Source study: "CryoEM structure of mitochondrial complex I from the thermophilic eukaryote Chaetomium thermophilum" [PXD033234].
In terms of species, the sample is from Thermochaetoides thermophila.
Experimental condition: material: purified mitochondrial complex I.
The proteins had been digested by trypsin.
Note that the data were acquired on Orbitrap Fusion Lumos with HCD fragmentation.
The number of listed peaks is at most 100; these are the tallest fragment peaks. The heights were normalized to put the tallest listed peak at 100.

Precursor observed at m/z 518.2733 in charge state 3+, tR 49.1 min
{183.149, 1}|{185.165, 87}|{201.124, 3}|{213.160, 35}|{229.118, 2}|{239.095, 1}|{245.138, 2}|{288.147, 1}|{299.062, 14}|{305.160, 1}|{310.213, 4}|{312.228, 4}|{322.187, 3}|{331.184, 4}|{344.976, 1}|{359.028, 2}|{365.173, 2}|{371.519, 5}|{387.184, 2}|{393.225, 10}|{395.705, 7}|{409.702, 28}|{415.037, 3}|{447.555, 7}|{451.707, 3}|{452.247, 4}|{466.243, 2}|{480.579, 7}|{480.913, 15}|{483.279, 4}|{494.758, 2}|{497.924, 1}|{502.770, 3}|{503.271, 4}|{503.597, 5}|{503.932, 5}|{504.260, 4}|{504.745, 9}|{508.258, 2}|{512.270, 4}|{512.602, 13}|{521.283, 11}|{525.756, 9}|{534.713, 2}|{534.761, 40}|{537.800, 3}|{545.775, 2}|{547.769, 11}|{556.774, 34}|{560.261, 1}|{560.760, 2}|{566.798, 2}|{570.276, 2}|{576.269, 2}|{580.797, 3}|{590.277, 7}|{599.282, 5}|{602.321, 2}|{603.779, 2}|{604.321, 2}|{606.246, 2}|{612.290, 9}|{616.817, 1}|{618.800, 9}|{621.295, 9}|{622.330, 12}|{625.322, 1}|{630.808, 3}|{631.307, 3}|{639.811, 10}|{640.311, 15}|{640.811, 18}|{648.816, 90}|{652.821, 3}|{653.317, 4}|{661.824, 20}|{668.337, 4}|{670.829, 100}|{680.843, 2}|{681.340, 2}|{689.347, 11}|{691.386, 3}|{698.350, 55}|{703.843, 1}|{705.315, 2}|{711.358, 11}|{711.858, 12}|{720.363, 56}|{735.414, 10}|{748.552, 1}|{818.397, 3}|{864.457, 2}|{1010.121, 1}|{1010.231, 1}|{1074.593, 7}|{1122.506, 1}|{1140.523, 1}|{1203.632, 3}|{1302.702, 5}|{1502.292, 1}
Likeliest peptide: IVVEPLELTQAFR, carrying a calcium ion in place of two protons (+37.947 Da) at an undetermined site
Match confidence: 90%
Also possible: none close
Measured neutral mass: 1551.798 Da
Marked peaks: 322.19 -> y2+, 393.23 -> y3+, 521.28 -> y4+, 622.33 -> y5+, 735.41 -> y6+, 864.46 -> y7+, 1074.59 -> y9+, 537.80 -> y9++, 621.30 -> y10++, 670.83 -> y11++, 447.56 -> y11+++, 720.36 -> y12++, 480.58 -> y12+++, 213.16 -> b2+, 312.23 -> b3+, 576.27 -> b5+, 689.35 -> b6+, 818.40 -> b7+, 305.16 -> y2-NH3+, 503.27 -> y4-H2O+, 504.26 -> y4-NH3+, 604.32 -> y5-H2O+, 612.29 -> y10-H2O++, 661.82 -> y11-H2O++, 711.36 -> y12-H2O++, 185.17 -> a2+, 512.27 -> p-H2O+++, 512.60 -> p-NH3+++, 711.86 -> y12-H2O++ 13C